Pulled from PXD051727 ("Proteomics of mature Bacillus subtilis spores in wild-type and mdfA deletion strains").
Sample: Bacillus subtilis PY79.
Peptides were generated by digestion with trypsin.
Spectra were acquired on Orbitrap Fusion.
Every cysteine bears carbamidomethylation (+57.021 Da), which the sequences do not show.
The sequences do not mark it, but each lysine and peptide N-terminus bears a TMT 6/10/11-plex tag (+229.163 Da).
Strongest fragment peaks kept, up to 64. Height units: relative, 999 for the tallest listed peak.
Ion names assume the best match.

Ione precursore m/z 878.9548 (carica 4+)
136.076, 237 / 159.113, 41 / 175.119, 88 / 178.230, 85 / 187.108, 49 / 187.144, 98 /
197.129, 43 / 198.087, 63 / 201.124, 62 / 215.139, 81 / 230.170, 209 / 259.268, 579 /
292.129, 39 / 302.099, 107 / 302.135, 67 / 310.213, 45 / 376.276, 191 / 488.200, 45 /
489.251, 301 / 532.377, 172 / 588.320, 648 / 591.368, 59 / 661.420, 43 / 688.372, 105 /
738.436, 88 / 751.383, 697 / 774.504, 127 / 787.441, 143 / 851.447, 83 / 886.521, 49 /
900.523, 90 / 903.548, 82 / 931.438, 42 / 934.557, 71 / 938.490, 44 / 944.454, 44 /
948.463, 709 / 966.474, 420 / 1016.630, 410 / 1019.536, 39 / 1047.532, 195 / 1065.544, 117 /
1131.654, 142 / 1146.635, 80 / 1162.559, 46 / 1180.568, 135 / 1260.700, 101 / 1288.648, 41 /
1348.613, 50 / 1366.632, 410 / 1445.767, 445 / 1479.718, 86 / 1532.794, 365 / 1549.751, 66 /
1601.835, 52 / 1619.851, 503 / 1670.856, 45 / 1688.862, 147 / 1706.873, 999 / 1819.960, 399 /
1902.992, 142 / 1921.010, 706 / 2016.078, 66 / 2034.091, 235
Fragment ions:
175.119	y1
532.377	y2
661.420	y3
774.504	y4
903.548	y5
1016.630	y6
1131.654	y7
1260.700	y8
1445.767	y10
1619.851	y12
1706.873	y13
1819.960	y14
1921.010	y15
2034.091	y16
489.251	b3
588.320	b4
751.383	b5
966.474	b7
1065.544	b8
1180.568	b9
1366.632	b11
1479.718	b12
886.521	y5-17
1601.835	y12-18
1688.862	y13-18
1902.992	y15-18
2016.078	y16-18
948.463	b7-18
1047.532	b8-18
1162.559	b9-18
1348.613	b11-18
159.113	SV-28 internal
187.108	SV internal
187.144	IT-28 internal
197.129	IT-18 internal
201.124	LS internal
215.139	IT internal
292.129	YQ internal
302.099	DAD internal
302.135	SVD internal
136.076	immonium Y
230.170	whole tag
Sequence: SGDVYQSVDADLITLSSSGQEDIEIEKR [99%]
Mods: only the fixed ones | Formula: C144[13C]8H248N36[15N]2O56 | Share of listed intensity explained: 80% | Cleavages seen: 21 of 27 | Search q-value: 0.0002 | Source protein: Uncharacterized protein YhfM (yhfM, O07611) | Measured neutral mass: 3511.790 Da